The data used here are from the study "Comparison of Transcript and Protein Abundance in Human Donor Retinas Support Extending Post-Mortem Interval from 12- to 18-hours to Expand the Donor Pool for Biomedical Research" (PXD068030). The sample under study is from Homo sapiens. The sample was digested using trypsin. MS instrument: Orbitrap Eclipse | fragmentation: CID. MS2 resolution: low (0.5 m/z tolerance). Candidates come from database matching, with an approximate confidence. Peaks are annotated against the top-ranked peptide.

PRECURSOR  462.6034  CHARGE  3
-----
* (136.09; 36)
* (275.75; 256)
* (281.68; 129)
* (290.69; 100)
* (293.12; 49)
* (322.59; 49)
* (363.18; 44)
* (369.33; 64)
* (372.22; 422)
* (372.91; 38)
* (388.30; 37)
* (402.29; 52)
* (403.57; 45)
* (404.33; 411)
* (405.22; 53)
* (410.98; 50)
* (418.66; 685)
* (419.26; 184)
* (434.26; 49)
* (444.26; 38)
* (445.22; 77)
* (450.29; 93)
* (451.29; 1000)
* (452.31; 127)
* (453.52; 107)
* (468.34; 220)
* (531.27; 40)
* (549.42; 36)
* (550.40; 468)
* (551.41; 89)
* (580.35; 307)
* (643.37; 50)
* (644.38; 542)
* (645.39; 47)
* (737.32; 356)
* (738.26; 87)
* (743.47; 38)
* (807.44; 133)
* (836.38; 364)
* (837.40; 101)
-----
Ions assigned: 451.29 is y1; 550.40 is y2; 275.75 is y2²⁺; 737.32 is b4; 369.33 is b4²⁺; 836.38 is b5; 468.34 is b6²⁺; 434.26 is y1-NH3; 418.66 is b5²⁺ or y5²⁺; 452.31 is y1 isotope; 551.41 is y2 isotope; 738.26 is b4 isotope; 837.40 is b5 isotope
Call: [+304.2071]-MDEGVVK[+304.2071] [toss-up] / [+304.2071]-EGMDVVK[+304.2071] [toss-up]